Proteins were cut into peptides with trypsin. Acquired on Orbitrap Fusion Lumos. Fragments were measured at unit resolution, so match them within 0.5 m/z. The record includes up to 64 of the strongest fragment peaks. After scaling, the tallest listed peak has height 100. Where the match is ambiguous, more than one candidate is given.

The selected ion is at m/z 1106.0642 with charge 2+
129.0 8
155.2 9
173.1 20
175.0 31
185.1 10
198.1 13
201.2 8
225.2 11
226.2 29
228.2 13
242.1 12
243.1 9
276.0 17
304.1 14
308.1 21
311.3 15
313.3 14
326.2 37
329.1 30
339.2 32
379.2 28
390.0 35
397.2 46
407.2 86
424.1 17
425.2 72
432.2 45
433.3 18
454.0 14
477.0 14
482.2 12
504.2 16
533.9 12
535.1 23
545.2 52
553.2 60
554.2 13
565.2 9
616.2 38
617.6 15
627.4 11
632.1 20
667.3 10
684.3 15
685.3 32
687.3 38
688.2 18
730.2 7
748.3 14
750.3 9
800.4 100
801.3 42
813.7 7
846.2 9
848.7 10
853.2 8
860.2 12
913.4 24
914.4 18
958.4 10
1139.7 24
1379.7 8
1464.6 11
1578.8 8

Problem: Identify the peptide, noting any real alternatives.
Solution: [Gln->pyro-Glu]-QLTVQMM[Oxidation]QNPQILAALQER
How sure: firm, 98%

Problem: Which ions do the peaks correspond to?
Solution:
175.0 → y1
304.1 → y2
432.2 → y3
545.2 → y4
616.2 → y5
687.3 → y6
800.4 → y7
913.4 → y8
326.2 → b3
425.2 → b4
553.2 → b5
684.3 → b6
308.1 → b3-H2O
407.2 → b4-H2O
535.1 → b5-H2O
667.3 → b6-NH3
1578.8 → b14-NH3
397.2 → a4
433.3 → y3 13C
554.2 → b5 13C
688.2 → y6 13C
801.3 → y7 13C